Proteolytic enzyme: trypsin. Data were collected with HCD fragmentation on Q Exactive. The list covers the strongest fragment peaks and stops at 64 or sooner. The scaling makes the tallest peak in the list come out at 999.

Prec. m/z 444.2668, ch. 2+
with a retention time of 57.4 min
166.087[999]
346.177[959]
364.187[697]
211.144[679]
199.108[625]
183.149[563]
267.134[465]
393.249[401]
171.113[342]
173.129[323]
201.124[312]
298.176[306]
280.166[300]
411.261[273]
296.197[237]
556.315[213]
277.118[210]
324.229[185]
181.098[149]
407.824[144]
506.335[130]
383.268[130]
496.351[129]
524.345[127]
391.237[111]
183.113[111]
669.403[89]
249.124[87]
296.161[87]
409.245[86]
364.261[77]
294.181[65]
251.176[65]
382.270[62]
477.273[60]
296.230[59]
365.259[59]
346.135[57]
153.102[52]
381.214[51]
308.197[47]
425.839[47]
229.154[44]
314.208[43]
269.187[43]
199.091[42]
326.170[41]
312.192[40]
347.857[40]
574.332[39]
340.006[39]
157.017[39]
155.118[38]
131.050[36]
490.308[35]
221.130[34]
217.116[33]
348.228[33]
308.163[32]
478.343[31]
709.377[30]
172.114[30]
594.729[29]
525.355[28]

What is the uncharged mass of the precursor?
It comes to 886.519 Da, via (m/z − 1.00728) × 2.

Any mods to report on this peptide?
The answer is no.

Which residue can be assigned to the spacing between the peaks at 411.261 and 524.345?
Spacing 113.084 -> leucine or isoleucine (L/I), residue mass 113.084.

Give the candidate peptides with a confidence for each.
ISLPLPTF (confidence 0.99)

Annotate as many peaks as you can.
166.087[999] y1
346.177[959] y3-H2O
364.187[697] y3
211.144[679] internal LP
199.108[625] internal PT
183.149[563] internal LP-CO
267.134[465] y2
393.249[401] b4-H2O
171.113[342] internal PT-CO
173.129[323] a2
201.124[312] b2
298.176[306] internal SLP
280.166[300] internal SLP-H2O
411.261[273] b4
296.197[237] b3-H2O
556.315[213] y5-H2O
277.118[210] unassigned
324.229[185] internal LPL
181.098[149] internal PT-H2O
407.824[144] unassigned
506.335[130] b5-H2O
383.268[130] a4
496.351[129] a5
524.345[127] b5
391.237[111] unassigned
183.113[111] b2-H2O
669.403[89] y6-H2O
249.124[87] y2-H2O
296.161[87] unassigned
409.245[86] internal PLPT
364.261[77] unassigned
294.181[65] internal LPT-H2O
251.176[65] unassigned
382.270[62] unassigned
477.273[60] y4
296.230[59] unassigned
365.259[59] unassigned
346.135[57] unassigned
153.102[52] unassigned
381.214[51] unassigned
308.197[47] internal PLP
425.839[47] unassigned
229.154[44] unassigned
314.208[43] b3
269.187[43] unassigned
199.091[42] unassigned
326.170[41] unassigned
312.192[40] internal LPT
347.857[40] unassigned
574.332[39] unassigned
340.006[39] unassigned
157.017[39] unassigned
155.118[38] unassigned
131.050[36] unassigned
490.308[35] unassigned
221.130[34] unassigned
217.116[33] unassigned
348.228[33] unassigned
308.163[32] unassigned
478.343[31] unassigned
709.377[30] unassigned
172.114[30] unassigned
594.729[29] unassigned
525.355[28] unassigned

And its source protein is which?
Vimentin (Vim, P20152), residues 411 to 418.